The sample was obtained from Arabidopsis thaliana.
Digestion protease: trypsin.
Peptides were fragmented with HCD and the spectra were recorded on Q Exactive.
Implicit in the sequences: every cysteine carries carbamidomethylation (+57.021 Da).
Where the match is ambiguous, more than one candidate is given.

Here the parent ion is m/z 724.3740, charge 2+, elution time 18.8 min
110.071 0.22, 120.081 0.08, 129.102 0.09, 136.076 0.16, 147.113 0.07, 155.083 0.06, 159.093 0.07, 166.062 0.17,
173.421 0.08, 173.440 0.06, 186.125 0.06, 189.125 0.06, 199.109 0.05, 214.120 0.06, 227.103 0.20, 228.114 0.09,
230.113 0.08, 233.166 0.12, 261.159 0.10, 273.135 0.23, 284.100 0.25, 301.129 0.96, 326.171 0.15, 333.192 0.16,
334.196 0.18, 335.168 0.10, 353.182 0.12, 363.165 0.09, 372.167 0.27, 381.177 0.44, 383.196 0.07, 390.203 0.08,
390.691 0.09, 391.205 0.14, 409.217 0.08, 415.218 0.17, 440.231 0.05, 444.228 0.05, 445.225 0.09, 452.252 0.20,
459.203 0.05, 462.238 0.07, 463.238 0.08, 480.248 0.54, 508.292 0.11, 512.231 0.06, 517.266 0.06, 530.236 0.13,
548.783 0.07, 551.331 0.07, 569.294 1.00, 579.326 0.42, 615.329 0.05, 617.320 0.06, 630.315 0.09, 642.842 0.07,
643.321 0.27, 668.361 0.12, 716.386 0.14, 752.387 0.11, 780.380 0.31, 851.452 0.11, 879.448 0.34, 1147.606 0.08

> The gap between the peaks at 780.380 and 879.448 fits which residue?
Observed 99.068, residue mass 99.068, matched to valine (V).

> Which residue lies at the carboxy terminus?
Alanine (A).

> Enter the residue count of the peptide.
It contains 14 residues.

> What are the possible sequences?
- YHASAIHVPGPEVA - 99%

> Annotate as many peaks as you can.
189.125 y2, 415.218 y4, 569.294 y6, 668.361 y7, 1147.606 y12, 642.842 y13++, 301.129 b2, 372.167 b3, 459.203 b4, 530.236 b5, 643.321 b6, 780.380 b7, 390.691 b7++, 879.448 b8, 440.231 b8++, 517.266 b10++, 630.315 b12++, 512.231 b5-H2O, 273.135 a2, 615.329 a6, 752.387 a7, 851.452 a8, 155.083 int(PG), 199.109 int(PE-CO), 227.103 int(PE), 230.113 int(ASA), 326.171 int(PEV), 381.177 int(PGPE), 409.217 int(SAIH), 480.248 int(PGPEV), 110.071 H immonium, 136.076 Y immonium

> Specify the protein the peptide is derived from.
Nitrilase 1 (NIT1, P32961), residues 95 to 108; it is shared, with other genes numbering 2.